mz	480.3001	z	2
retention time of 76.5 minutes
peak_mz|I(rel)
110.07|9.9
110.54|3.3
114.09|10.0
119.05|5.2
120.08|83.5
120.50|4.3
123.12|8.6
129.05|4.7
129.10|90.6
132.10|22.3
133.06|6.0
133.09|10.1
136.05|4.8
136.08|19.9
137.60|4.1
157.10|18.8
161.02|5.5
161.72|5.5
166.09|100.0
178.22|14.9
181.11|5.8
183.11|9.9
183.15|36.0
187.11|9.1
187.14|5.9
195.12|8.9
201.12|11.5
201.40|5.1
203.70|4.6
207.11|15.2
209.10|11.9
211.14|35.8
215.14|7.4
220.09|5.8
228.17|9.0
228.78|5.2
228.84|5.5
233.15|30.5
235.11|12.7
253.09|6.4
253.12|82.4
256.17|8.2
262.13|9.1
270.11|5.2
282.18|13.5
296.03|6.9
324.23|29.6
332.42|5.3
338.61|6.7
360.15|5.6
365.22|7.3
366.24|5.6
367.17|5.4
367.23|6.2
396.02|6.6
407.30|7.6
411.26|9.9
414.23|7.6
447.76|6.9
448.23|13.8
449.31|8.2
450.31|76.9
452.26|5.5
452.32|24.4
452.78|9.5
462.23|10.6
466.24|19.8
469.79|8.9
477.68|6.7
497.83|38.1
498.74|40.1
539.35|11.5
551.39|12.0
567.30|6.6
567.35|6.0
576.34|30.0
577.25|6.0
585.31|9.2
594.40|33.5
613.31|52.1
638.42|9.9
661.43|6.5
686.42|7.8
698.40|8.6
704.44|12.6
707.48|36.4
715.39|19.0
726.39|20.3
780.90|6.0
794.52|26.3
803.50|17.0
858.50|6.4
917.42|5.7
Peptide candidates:
1. GVVKPLLSF (confidence 99%)
PTMs: none
Chemical formula: C47H78N10O11
Theoretical neutral mass: 958.5852 Da
Precursor mass error: +0.5 ppm
Intensity explained: 42%
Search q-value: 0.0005
Order not shown by the fragments: G1-V2, P5-L6
Marked peaks:
| m/z | ion |
|---|---|
| 120.08 | Imm-F |
| 129.10 | a2 |
| 157.10 | b2 |
| 166.09 | y1 |
| 228.17 | a3 |
| 235.11 | y2-H2O |
| 253.12 | y2 |
| 256.17 | b3 |
| 324.23 | internal-PLL |
| 367.23 | b4-NH3 |
| 411.26 | internal-PLLS |
| 452.32 | internal-KPLL |
| 576.34 | y5 |
| 594.40 | b6 |
| 686.42 | y6-H2O |
| 704.44 | y6 |
| 707.48 | b7 |
| 794.52 | b8 |
| 803.50 | y7 |
Likely interfering peptide: HAASVFLTL/2 at m/z 479.77, with y1 132.10, b2 209.10, y2 233.15, b4 367.17, b5 466.24, b6 613.31, b7 726.39

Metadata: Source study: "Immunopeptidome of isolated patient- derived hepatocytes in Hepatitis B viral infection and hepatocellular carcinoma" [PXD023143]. Sample source (organism): Homo sapiens. The sample: extract: HLA-I bound peptides (immunoprecipitation). Enzyme field: none; sample not digested. MS/MS on Orbitrap Fusion Lumos, fragmentation by HCD.